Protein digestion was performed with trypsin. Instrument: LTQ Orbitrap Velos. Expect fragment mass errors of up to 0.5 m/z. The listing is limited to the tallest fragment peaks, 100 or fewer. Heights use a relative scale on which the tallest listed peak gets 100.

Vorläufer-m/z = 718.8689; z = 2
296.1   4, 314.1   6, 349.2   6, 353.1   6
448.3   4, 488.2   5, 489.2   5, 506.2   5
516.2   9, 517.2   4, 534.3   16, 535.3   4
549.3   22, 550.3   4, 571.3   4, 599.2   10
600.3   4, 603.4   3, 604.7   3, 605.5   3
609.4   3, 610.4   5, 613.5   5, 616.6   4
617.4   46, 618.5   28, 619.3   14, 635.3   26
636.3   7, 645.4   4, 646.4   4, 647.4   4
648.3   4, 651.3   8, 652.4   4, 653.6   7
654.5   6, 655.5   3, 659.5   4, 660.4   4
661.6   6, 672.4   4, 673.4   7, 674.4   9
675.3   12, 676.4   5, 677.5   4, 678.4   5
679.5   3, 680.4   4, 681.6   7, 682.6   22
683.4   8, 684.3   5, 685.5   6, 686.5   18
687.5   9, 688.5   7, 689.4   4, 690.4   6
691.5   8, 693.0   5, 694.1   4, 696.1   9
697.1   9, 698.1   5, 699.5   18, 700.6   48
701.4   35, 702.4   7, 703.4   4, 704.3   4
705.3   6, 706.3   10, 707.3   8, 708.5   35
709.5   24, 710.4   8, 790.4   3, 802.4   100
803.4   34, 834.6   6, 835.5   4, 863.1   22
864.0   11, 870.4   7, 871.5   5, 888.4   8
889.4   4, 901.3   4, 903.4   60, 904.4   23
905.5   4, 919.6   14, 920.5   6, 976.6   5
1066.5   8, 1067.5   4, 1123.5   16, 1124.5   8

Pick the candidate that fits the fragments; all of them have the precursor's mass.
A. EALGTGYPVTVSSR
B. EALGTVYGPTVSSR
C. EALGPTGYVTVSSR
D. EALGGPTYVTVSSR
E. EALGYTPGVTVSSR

Option: E; peptide: EALGYTPGVTVSSR.

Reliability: 99%
Fragment matches: b3-H2O at 296.1, b3 at 314.1, y3 at 349.2, y4 at 448.3, a5 at 506.2, b5-H2O at 516.2, b5 at 534.3, b5 M+1 at 535.3, y5 at 549.3, y5 M+1 at 550.3, b6-H2O at 617.4, b6 at 635.3, b6 M+1 at 636.3, y6 at 648.3, a7 at 704.3, y7 at 705.3, y8 at 802.4, y8 M+1 at 803.4, b9-H2O at 870.4, b9-H2O M+1 at 871.5, b9 at 888.4, b9 M+1 at 889.4, y9 at 903.4, y9 M+1 at 904.4, y10 at 1066.5, y10 M+1 at 1067.5, y11 at 1123.5, y11 M+1 at 1124.5